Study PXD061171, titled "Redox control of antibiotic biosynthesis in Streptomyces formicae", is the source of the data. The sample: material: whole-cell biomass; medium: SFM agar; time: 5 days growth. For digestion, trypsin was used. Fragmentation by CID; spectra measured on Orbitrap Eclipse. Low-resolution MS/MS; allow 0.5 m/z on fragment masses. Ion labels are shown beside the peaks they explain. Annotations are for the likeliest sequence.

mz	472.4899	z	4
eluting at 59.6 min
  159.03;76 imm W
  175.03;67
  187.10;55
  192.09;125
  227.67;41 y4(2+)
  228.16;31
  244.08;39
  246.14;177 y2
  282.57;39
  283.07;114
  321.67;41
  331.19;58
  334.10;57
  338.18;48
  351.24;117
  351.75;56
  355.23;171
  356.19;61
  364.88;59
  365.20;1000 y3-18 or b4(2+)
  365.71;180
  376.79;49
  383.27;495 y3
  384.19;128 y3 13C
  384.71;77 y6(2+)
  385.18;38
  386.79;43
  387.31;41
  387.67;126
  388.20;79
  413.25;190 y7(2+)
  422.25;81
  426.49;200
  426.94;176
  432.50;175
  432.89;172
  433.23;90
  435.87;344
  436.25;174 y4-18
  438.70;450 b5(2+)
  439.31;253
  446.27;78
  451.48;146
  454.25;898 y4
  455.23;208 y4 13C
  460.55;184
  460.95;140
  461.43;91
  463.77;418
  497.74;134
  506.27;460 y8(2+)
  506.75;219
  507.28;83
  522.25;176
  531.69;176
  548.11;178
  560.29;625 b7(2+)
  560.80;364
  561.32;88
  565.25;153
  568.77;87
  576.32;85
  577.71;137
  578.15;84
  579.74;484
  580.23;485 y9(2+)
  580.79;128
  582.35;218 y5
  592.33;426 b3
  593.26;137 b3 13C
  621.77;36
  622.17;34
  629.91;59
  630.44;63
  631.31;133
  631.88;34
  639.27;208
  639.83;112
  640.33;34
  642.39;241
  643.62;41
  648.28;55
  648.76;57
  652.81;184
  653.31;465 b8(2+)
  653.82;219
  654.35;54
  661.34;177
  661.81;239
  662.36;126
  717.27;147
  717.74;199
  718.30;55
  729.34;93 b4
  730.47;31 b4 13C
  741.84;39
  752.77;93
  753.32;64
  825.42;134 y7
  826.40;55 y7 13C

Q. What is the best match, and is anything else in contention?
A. [TMTpro]-TGEHFWGWQAHAR, 99%